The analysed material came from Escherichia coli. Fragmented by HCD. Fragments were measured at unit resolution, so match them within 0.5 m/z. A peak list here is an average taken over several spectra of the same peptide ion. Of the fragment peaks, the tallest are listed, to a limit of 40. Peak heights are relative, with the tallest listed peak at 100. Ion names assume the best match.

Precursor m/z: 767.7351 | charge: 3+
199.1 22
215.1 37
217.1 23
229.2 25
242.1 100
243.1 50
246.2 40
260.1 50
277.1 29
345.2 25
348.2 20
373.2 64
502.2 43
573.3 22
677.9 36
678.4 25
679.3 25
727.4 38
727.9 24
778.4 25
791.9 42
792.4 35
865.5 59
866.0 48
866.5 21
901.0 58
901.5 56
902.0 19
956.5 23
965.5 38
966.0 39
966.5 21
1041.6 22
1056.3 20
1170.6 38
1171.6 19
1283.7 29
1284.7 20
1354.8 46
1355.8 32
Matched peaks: 260.1 = y2-H2O, 727.4 = b16++
Likeliest peptide: PGTIVGVGTGSTAAHFIDALGTMK (tentative)